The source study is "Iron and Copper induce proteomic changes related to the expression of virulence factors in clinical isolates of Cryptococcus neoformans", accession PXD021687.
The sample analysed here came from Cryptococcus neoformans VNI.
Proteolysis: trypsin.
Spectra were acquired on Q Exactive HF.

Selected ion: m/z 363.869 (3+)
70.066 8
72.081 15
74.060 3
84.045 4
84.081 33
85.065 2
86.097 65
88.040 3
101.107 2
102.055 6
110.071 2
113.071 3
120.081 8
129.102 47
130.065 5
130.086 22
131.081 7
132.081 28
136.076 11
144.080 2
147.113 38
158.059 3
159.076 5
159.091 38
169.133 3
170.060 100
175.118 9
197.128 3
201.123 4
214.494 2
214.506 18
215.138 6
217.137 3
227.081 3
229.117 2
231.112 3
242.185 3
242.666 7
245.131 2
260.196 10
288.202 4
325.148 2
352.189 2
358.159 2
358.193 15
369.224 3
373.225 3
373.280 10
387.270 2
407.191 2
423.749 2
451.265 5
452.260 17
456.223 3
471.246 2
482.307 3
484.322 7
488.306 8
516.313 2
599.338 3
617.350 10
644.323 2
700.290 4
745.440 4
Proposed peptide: WGTKEDLLK
P(correct): 99%
Mods: none
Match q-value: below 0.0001
Protein match: Alpha-amylase (CNAG_03146, J9VPG5)
Organism: Cryptococcus neoformans
Order not shown by the fragments: none
Peak labels: {"y1^2": 74.06, "imm(E-H2O)": 84.05, "imm(K-NH3)": 84.08, "imm(L/I)": 86.10, "imm(D)": 88.04, "imm(K)": 101.11, "imm(E)": 102.06, "y1-H2O": 129.10, "y1-NH3": 130.09, "y1": 147.11, "imm(W)": 159.09, "y2-H2O": 242.19, "y2": 260.20, "internal EDL": 358.16, "precursor-NH3^3": 358.19, "y6^2": 373.23, "y3": 373.28, "b7-NH3^2": 407.19, "y7^2": 423.75, "y8^2": 452.26, "b4-NH3": 456.22, "internal EDLL": 471.25, "y4": 488.31, "y5-H2O": 599.34, "y5": 617.35, "b6-NH3": 700.29, "y6": 745.44}